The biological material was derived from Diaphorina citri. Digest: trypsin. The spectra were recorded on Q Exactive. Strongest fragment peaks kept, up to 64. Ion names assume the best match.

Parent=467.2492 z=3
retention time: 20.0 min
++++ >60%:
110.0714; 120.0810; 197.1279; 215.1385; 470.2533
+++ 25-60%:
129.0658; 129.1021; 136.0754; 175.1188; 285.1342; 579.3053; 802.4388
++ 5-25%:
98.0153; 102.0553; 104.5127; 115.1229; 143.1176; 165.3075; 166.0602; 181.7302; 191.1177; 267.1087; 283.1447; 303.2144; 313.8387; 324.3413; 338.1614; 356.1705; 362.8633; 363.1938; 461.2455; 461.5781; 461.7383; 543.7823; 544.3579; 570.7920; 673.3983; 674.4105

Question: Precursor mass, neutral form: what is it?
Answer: Take the m/z, subtract 1.00728, multiply what remains by 3, and you get 1398.726 Da.

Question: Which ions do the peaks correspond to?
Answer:
102.0553  a1
110.0714  immonium H
120.0810  immonium F
175.1188  y1
215.1385  a2
267.1087  internal HE
285.1342  internal FH
303.2144  y2
356.1705  internal AFH
362.8633  y8(3+)
461.2455  b4
461.5781  precursor-NH3(3+)
461.7383  y7-NH3(2+)
470.2533  y7(2+)
543.7823  y8(2+)
544.3579  y4
570.7920  y9-NH3(2+)
579.3053  y9(2+)
673.3983  y5
802.4388  y6

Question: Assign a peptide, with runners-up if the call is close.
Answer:
  EIAFHEEQIKR (secure, 99%)